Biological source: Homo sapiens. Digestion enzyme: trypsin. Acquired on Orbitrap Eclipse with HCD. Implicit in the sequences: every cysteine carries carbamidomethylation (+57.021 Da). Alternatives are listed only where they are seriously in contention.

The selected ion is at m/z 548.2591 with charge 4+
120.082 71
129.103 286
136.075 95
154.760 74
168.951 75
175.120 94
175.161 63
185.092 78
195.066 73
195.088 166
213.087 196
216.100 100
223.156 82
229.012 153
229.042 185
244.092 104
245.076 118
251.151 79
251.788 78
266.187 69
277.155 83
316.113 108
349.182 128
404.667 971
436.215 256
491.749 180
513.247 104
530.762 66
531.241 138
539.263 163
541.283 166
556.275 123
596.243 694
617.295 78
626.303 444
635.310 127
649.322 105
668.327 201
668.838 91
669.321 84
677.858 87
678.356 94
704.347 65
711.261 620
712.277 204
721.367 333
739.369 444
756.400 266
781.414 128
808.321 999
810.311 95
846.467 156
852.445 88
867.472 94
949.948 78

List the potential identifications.
HGSLGSSIKDEASLPDCSSSR
Chance of being right: 99%

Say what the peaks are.
y1 (175.120) | y3 (349.182) | y4 (436.215) | y5 (596.243) | y6 (711.261) | y7 (808.321) | y7^2 (404.667) | b2 (195.088) | b6 (539.263) | b8 (739.369) | b9 (867.472) | b10^2 (491.749) | b11^2 (556.275) | b13^2 (635.310) | y10-H2O^2 (531.241) | b8-H2O (721.367) | b13-H2O^2 (626.303) | int. PD-CO (185.092) | int. PD (213.087) | int. DE (245.076) | int. DEA (316.113)

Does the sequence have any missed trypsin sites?
The count is 1, after K9.

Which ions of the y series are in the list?
y1, y3, y4, y5, y6 and y7.

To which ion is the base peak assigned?
The m/z 808.321 peak is y7, meaning the last 7 residues (PDCSSSR), charge 1+.